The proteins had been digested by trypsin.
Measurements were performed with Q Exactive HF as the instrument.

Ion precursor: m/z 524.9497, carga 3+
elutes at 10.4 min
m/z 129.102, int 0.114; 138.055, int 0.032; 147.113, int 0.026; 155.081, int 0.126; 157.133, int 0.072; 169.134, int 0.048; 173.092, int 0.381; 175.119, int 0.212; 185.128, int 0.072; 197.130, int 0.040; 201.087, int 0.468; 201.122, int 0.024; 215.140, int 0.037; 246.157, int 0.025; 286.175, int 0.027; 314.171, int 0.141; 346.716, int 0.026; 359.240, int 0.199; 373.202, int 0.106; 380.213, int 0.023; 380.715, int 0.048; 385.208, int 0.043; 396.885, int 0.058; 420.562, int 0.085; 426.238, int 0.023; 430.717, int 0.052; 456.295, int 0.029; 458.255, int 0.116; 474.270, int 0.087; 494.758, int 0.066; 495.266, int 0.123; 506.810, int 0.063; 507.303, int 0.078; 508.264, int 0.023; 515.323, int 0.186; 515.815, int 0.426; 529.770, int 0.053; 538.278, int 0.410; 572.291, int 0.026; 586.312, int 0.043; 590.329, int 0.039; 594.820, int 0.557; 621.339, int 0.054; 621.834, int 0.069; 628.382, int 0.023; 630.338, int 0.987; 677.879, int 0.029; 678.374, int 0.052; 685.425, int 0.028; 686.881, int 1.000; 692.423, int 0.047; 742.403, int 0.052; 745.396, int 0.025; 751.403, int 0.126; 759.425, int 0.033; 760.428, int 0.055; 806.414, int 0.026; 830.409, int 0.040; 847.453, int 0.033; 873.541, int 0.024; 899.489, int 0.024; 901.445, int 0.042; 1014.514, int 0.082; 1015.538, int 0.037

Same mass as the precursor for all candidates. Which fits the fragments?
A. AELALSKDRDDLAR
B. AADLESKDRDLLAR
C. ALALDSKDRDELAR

Answer: A
Matched b and y ions by option: 16 for A, 4 for B and 7 for C.

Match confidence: secure
Assigned peaks:
y1+	175.119
y2+	246.157
y3+	359.240
y4+	474.270
y6+	745.396
y6++	373.202
y7++	430.717
y8++	494.758
y9++	538.278
y10++	594.820
y11++	630.338
y11+++	420.562
y12++	686.881
y12+++	458.255
y13++	751.403
b2+	201.087
b3+	314.171
b4+	385.208
y9-NH3++	529.770
y10-NH3++	586.312
y11-H2O++	621.339
y12-H2O++	677.879
y12-NH3++	678.374
y13-H2O++	742.403
a2+	173.092
a3+	286.175
int. LA-CO	157.133
int. LA	185.128
int. LS	201.122